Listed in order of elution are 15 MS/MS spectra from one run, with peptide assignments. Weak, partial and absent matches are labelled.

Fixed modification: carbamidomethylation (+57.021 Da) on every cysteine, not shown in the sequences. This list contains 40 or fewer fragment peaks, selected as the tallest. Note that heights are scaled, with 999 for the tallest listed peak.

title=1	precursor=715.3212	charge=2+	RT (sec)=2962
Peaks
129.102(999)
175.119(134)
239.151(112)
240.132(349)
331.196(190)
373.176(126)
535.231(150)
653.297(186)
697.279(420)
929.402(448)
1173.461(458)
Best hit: KQEDEFGSGYGGR, 90%
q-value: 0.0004
Organism: Glycine max
Fragment assignments:
  175.119 y1
  239.151 b2-H2O
  240.132 b2-NH3
  653.297 y7
  929.402 y9
  1173.461 y11

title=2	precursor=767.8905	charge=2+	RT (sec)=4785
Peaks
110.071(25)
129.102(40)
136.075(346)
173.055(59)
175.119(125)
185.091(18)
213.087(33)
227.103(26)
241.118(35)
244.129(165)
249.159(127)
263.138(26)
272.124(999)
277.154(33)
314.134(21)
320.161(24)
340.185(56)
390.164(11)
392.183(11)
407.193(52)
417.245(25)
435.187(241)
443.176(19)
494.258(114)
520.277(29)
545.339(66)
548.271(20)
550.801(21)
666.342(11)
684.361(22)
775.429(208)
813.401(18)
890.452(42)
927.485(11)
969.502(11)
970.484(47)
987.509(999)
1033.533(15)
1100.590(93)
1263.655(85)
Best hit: DGVYIPDTEKLER, 99%
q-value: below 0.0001
Fragment assignments:
  136.075 imm(Y)
  173.055 b2
  175.119 y1
  185.091 PD-CO internal
  213.087 PD internal
  244.129 a3
  249.159 YI-CO internal
  263.138 VY internal
  272.124 b3
  277.154 YI internal
  314.134 PDT internal
  320.161 GVY internal
  407.193 a4
  417.245 y3
  435.187 b4
  443.176 PDTE internal
  494.258 y8++
  520.277 a5
  545.339 y4
  548.271 b5
  550.801 y9++
  775.429 y6
  890.452 y7
  969.502 y8-H2O
  970.484 y8-NH3
  987.509 y8
  1100.590 y9
  1263.655 y10

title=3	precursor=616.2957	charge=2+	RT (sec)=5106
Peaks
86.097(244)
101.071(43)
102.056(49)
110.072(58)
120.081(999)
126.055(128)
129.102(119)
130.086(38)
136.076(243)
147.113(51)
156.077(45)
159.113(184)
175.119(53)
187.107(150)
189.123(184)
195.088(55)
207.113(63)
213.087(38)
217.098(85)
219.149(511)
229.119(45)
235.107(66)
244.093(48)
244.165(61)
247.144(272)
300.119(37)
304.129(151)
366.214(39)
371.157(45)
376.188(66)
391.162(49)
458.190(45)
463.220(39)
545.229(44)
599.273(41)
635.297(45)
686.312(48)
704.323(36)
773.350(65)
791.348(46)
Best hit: FVESTASSFSVA, 90%
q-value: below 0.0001
Fragment assignments:
  102.056 imm(E)
  120.081 imm(F)
  159.113 SV-CO internal
  187.107 SV internal
  189.123 y2
  207.113 SF-CO internal
  217.098 SF-H2O internal
  219.149 a2
  229.119 VE internal
  235.107 SF internal
  247.144 b2
  376.188 b3
  463.220 b4
  635.297 b6
  704.323 b7-H2O
  791.348 b8-H2O

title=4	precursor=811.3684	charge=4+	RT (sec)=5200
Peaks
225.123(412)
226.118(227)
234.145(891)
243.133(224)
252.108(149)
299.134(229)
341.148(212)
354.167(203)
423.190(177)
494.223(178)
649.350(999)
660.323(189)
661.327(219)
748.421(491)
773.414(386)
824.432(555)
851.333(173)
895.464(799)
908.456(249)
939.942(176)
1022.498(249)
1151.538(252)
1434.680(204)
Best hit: ELESASYVHCDVTKEEDVENCVNTTVSK, 90%
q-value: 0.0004
Organism: Glycine max
Fragment assignments:
  225.123 b2-H2O
  234.145 y2
  243.133 b2
  354.167 b3-H2O
  649.350 y6
  748.421 y7
  908.456 y8
  1022.498 y9
  1151.538 y10

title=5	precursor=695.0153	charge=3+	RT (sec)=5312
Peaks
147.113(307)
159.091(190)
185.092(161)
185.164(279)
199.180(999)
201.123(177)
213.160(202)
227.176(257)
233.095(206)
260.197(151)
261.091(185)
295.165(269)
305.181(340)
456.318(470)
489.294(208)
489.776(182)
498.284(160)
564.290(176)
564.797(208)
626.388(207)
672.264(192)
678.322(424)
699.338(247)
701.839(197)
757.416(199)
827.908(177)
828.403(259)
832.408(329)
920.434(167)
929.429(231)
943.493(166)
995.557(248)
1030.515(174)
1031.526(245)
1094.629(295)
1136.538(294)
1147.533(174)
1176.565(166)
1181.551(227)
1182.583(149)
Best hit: ILDSPGVHQGPACFDALSAK, 90%
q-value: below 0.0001
Organism: Glycine max
Fragment assignments:
  147.113 y1
  199.180 a2
  201.123 y2-NH3
  227.176 b2
  305.181 y3
  489.294 y5
  827.908 y16++
  828.403 y16++ M+1
  920.434 y18-NH3++
  1136.538 y11

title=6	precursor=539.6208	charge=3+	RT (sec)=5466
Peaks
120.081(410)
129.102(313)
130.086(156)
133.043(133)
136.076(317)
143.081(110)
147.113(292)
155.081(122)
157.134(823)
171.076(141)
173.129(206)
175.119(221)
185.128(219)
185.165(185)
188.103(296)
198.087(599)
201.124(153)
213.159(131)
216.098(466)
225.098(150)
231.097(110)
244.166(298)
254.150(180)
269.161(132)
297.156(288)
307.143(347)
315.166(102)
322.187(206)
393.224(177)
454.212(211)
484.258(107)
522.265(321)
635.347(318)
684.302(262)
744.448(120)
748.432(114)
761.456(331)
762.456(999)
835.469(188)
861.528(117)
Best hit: AIALHSQVITEFCK, 90%
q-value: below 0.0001
Fragment assignments:
  120.081 imm(F)
  129.102 y1-H2O
  130.086 y1-NH3
  133.043 imm(C(cam))
  147.113 y1
  157.134 a2
  185.128 b2
  297.156 SQV-H2O internal
  307.143 y2
  315.166 SQV internal
  322.187 ALH internal
  454.212 y3
  684.302 y5

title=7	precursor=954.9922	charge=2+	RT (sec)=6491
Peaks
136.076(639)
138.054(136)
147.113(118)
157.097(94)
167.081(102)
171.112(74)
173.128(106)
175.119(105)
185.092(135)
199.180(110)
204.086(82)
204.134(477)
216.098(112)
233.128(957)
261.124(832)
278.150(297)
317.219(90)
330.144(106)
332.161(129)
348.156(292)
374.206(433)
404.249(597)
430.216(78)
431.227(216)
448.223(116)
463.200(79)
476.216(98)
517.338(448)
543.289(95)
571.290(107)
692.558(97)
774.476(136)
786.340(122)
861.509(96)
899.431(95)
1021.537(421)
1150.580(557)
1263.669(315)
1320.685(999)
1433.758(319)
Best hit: GASPYLGLECSGTVLSLGK, 99%
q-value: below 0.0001
Organism: Glycine max
Fragment assignments:
  136.076 imm(Y)
  147.113 y1
  157.097 SP-CO internal
  167.081 SP-H2O internal
  171.112 LG internal
  185.092 SP internal
  204.134 y2
  216.098 b3
  233.128 PY-CO internal
  261.124 PY internal
  317.219 y3
  330.144 SPY-H2O internal
  348.156 SPY internal
  374.206 PYL internal
  404.249 y4
  431.227 PYLG internal
  448.223 a5
  476.216 b5
  517.338 y5
  571.290 b6-H2O
  774.476 y8
  861.509 y9
  1021.537 y10
  1150.580 y11
  1263.669 y12
  1320.685 y13
  1433.758 y14

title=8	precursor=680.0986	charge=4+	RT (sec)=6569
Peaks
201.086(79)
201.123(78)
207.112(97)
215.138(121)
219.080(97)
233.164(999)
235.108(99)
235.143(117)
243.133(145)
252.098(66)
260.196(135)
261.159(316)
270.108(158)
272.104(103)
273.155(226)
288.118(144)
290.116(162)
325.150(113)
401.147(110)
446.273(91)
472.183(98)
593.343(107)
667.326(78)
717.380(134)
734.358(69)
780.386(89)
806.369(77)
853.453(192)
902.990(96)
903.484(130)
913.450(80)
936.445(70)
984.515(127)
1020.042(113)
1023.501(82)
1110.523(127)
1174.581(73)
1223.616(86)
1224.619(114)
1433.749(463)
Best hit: FLEASMAYVSGKPILSDKEFDELK, 90%
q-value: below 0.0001
Organism: Glycine max
Fragment assignments:
  201.086 EA internal
  201.123 LS internal
  207.112 AY-CO internal
  215.138 LE-CO internal
  219.080 SM internal
  233.164 a2
  235.108 AY internal
  243.133 LE internal
  260.196 y2
  261.159 b2
  270.108 EAS-H2O internal
  272.104 ASM-H2O internal
  273.155 SGK internal
  288.118 EAS internal
  290.116 ASM internal
  717.380 y12++
  780.386 y6
  853.453 y15++
  902.990 y16++
  903.484 y16++ M+1
  984.515 y17++
  1020.042 y18++
  1023.501 y8
  1110.523 y9
  1223.616 y10
  1224.619 y10 M+1
  1433.749 y12

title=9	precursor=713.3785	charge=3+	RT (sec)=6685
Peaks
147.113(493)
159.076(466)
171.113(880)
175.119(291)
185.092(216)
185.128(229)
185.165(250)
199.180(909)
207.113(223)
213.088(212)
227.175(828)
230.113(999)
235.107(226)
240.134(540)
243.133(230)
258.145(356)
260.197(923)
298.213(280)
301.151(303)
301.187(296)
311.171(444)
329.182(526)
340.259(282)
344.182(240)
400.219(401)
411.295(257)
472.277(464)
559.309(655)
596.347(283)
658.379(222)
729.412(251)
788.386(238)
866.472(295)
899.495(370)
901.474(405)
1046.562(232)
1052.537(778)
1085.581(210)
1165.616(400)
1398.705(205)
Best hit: AVSAAVLETMIGEHAVSPDLK, 70% / AVSAAVLETMIGEHAVSPDIK, 30%
Leucine and isoleucine cannot be told apart here.
Fragment assignments under the best match:
  147.113 y1
  159.076 SA internal
  171.113 b2
  185.092 SP internal
  213.088 PD internal
  230.113 SAA internal
  240.134 b3-H2O
  243.133 LE internal
  258.145 b3
  260.197 y2
  301.187 a4
  311.171 b4-H2O
  329.182 b4
  344.182 LET internal
  400.219 b5
  472.277 y4
  559.309 y5
  658.379 y6
  729.412 y7
  866.472 y8
  1052.537 y10
  1165.616 y11

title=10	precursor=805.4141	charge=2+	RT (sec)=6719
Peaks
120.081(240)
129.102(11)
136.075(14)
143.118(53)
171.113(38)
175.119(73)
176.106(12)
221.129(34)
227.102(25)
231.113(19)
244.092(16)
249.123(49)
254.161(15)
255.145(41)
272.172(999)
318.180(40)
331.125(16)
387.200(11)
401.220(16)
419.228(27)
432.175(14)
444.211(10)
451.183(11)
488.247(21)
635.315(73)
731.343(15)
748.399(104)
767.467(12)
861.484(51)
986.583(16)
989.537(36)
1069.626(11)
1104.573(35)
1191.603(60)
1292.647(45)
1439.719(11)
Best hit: GLFTSDQILFTDPR, 99%
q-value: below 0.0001
Fragment assignments:
  120.081 imm(F)
  143.118 a2
  171.113 b2
  175.119 y1
  221.129 FT-CO internal
  231.113 FT-H2O internal
  244.092 DQ internal
  249.123 FT internal
  254.161 y2-H2O
  255.145 y2-NH3
  272.172 y2
  318.180 b3
  331.125 SDQ internal
  387.200 y3
  401.220 b4-H2O
  419.228 b4
  432.175 TSDQ internal
  444.211 SDQI internal
  451.183 FTSD internal
  488.247 y4
  635.315 y5
  748.399 y6
  861.484 y7
  989.537 y8
  1104.573 y9
  1191.603 y10
  1292.647 y11
  1439.719 y12

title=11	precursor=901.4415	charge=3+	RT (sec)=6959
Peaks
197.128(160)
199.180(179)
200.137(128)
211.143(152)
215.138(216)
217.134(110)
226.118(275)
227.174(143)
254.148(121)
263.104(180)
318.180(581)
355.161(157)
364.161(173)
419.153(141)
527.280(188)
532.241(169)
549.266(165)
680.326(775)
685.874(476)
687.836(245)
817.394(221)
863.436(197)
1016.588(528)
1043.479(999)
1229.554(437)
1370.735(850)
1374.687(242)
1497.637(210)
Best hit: YGENIIIANIDTGVWPEHPSFSDK, 60%
Fragment assignments:
  364.161 PEH internal
  680.326 y6
  817.394 y7
  1043.479 y9
  1229.554 y10
  1374.687 b13

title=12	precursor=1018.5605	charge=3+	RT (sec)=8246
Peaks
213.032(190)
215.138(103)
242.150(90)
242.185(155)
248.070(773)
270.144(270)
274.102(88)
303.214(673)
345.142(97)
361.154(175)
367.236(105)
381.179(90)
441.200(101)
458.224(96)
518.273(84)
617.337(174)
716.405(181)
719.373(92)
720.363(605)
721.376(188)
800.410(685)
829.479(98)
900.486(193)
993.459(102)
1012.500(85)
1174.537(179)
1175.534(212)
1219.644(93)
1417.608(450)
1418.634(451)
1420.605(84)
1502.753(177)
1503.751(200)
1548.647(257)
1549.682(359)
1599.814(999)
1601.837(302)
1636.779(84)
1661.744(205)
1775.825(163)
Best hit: VVMASDLLALTVLKPPGEFGADIVVGSAQR, 90%
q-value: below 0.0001
Fragment assignments:
  274.102 ASD internal
  381.179 PPGE internal
  518.273 y5
  617.337 y6
  716.405 y7
  800.410 y16++
  900.486 b9
  1219.644 y12
  1502.753 y15
  1503.751 y15 M+1
  1599.814 y16
Likely co-fragmented peptide: SCISEGAIIEDTLLMGADYYETEADKR (3+, m/z 1017.46): b2 248.070, y2 303.214, b3 361.154, y6 719.373, y9 1174.537, y14 1661.744

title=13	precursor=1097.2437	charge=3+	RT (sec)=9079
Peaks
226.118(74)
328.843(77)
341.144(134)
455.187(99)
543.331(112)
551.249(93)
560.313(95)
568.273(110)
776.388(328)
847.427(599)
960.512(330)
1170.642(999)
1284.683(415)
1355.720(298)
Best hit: NPQDLLLEAIHSAGFSGALANPLLASESALNR, 90%
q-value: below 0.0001
Organism: Glycine max
Fragment assignments:
  226.118 PQ internal
  341.144 PQD internal
  455.187 b4
  551.249 b5-NH3
  560.313 y5
  568.273 b5
  776.388 y7
  847.427 y8
  960.512 y9
  1170.642 y11
  1284.683 y12
  1355.720 y13

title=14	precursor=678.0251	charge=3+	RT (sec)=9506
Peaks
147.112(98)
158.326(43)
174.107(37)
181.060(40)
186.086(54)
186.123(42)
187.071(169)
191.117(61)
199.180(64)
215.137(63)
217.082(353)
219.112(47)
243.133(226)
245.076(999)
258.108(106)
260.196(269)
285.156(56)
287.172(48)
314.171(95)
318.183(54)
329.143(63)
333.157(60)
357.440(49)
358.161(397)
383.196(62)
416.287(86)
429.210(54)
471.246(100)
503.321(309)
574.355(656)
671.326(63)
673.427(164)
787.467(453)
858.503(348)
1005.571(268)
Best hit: DELLEAAGEVFANVASGVLK, 99%
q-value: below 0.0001
Organism: Glycine max
Fragment assignments:
  147.112 y1
  186.086 AN internal
  187.071 GE internal
  191.117 FA-CO internal
  215.137 EL-CO internal
  217.082 a2
  219.112 FA internal
  243.133 EL internal
  245.076 b2
  258.108 AGE internal
  260.196 y2
  285.156 ANV internal
  314.171 LEA internal
  318.183 VFA internal
  329.143 EAAG internal
  333.157 FAN internal
  358.161 b3
  416.287 y4
  471.246 b4
  503.321 y5
  574.355 y6
  671.326 b6
  673.427 y7
  787.467 y8
  858.503 y9
  1005.571 y10

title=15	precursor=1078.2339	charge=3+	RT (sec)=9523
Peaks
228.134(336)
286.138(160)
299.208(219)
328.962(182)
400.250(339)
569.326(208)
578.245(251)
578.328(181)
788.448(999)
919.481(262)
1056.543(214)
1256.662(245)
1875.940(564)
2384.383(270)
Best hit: AVGVELVTFEEAIATADFISLHMPLTAATSK, 60%
Fragment assignments:
  228.134 b3
  286.138 GVE internal
  569.326 b6
  788.448 y8
  919.481 y9
  1056.543 y10
  1256.662 y12

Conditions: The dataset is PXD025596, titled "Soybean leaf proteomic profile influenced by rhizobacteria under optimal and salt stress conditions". Sampled organism(s): Glycine max. The proteins were cleaved with trypsin. The instrument used was Q Exactive HF.